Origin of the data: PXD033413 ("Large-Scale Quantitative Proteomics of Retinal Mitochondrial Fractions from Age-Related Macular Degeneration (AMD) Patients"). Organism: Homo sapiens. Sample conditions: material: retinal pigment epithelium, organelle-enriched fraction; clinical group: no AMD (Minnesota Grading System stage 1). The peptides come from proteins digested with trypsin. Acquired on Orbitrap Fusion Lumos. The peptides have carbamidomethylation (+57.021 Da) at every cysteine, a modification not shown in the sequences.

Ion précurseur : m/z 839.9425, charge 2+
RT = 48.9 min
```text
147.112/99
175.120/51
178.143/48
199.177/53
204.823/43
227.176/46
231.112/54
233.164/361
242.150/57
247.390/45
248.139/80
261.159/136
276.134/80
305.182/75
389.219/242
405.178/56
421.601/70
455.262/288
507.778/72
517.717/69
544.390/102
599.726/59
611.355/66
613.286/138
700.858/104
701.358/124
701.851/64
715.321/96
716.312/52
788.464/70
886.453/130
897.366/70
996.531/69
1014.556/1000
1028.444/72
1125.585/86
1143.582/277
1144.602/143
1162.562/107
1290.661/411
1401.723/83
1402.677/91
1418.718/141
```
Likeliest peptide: FIQFEPEEDIKRK
Confidence: 99%
PTMs: none; Chemical formula: C77H119N19O23; Monoisotopic mass: 1677.8726 Da; Cleavages seen: 7 of 12; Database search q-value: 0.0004; Source protein: Ufm1-specific protease 2 (UFSP2, Q9NUQ7); Protein positions: 87-99; Neutral mass: 1677.870 Da; Stretches of unproven order: F1-I2, P6-E7, E8-D9, I10-R12
What each peak is:
m/z 147.11: y1
m/z 544.39: y4
m/z 788.46: y6
m/z 1014.56: y8
m/z 507.78: y8^2
m/z 1143.58: y9
m/z 1290.66: y10
m/z 1418.72: y11
m/z 261.16: b2
m/z 389.22: b3
m/z 996.53: y8-18
m/z 1125.59: y9-18
m/z 700.86: y11-18^2
m/z 701.36: y11-17^2
m/z 233.16: a2
m/z 242.15: internal IQ
m/z 248.14: internal QF-28
m/z 276.13: internal QF